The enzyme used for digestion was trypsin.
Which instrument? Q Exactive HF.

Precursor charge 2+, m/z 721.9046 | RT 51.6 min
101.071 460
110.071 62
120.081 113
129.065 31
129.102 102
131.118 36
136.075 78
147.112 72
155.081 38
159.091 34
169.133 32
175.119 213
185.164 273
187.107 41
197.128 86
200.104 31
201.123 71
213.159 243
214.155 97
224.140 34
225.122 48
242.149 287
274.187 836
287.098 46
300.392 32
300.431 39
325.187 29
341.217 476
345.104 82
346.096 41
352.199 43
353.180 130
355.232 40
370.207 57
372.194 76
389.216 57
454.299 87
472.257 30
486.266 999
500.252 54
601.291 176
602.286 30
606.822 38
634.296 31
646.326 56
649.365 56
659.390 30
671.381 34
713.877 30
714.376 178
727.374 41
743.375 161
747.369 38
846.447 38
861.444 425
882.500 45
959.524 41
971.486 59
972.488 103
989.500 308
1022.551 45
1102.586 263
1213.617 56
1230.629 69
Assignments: y1 +R at 175.119 | y2 +V at 274.187 | y3 +D at 389.216 | y4 +P at 486.266 | y5 +D at 601.291 | y6 +I at 714.376 | y7 +F at 861.444 | y8 +Q at 989.500 | y9 +L at 1102.586 | b2 +VL at 213.159 | b3 +Q at 341.217 | b4 +L at 454.299 | y8-H2O at 971.486 | y10-NH3 at 1213.617 | y10-H2O²⁺ at 606.822 | a2 at 185.164 | internal LQ-CO at 214.155 | internal LQ at 242.149 | internal LQL at 355.232 | internal QLQ at 370.207 | Imm-Q at 101.071 | Imm-F at 120.081
Proposed peptides:
1) VLQLQFIDPDVR	0.99
PTMs: none | Calculated monoisotopic mass: 1441.7929 Da | Precursor mass error: +1.2 ppm | Matched intensity: 72% | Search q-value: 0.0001 | Residues the ladder does not order: V1-L2